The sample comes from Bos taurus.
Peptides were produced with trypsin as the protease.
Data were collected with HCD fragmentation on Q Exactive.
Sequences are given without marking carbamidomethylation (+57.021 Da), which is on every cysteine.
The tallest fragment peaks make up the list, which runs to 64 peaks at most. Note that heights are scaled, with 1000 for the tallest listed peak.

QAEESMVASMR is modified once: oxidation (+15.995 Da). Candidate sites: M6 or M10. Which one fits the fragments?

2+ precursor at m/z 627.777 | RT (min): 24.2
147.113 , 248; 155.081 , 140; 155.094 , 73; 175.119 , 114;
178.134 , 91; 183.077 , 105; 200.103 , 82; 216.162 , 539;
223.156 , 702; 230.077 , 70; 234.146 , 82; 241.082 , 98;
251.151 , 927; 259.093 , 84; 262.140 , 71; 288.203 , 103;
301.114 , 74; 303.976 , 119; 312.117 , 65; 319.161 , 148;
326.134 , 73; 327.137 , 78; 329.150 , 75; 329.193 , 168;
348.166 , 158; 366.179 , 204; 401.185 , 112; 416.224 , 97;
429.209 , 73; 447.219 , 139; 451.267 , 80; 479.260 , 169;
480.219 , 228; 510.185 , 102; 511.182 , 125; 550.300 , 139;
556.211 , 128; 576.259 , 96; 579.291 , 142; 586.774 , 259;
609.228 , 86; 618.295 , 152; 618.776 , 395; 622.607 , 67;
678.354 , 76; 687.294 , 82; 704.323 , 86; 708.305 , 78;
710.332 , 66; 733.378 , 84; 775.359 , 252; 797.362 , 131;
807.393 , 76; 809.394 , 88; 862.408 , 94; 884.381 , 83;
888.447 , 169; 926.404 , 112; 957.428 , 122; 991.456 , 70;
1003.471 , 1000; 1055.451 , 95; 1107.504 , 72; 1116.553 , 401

The modification is on M10: QAEESMVASM(+15.99)R. The ion evidence from y4 at 480.219 and y5 at 579.291 matches a modified M10 and not a modification on M6.

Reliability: almost certain, 99%
What each peak is:
175.119: y1
183.077: b2-NH3
200.103: b2
312.117: b3-NH3
329.150: b3
416.224: y4-CH4SO
480.219: y4
579.291: y5
618.776: p-H2O^2+
710.332: y6
797.362: y7
862.408: y8-CH4SO
926.404: y8
991.456: y9-CH4SO
1055.451: y9
Probably co-isolated: HLDIAQEQGDK (2+), giving y1 147.113, b2 251.151, y2 262.140, y3 319.161, b3 366.179, y4 447.219, b4 479.260, b5 550.300, y5 576.259, b6 678.354, y6 704.323, y7 775.359, b7 807.393, y8 888.447, y9 1003.471, b10 1107.504, y10 1116.553